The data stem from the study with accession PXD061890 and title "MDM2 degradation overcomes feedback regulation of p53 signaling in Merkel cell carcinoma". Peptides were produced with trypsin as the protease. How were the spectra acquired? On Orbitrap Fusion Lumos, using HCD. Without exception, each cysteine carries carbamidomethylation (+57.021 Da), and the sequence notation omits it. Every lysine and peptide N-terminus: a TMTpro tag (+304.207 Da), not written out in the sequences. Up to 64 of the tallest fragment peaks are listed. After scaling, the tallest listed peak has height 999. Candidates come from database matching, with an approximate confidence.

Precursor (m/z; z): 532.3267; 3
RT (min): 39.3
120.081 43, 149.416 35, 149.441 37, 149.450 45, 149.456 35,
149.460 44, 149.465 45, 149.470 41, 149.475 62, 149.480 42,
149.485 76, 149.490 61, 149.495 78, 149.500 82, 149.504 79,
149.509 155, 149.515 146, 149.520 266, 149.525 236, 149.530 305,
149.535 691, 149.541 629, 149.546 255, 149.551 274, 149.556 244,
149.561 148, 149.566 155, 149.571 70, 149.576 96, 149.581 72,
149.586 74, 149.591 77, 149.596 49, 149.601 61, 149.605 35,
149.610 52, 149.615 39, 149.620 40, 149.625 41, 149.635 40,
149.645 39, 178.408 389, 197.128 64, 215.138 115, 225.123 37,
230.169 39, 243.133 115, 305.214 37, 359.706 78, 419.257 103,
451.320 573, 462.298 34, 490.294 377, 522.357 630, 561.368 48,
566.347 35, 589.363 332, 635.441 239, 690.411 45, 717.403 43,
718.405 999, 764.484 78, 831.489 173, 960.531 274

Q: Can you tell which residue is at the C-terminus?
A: Lysine (K).

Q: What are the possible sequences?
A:
* NAVELELAK (confidence 0.99)

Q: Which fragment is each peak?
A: y1 451.32, y2 522.36, y3 635.44, y4 764.48, b1 419.26, b2 490.29, b3 589.36, b4 718.41, b5 831.49, b6 960.53, a2 462.30, a3 561.37, a4 690.41, cleaved tag 305.21

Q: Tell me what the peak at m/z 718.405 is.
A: Peak at m/z 718.405, assigned b4: the first 4 residues (NAVE), charge 1+.

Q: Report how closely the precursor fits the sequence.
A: The error is -0.3 ppm, given a calculated m/z of 532.3268.

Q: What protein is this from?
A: BICD family-like cargo adapter 1 (BICDL1, Q6ZP65), residues 482 to 490.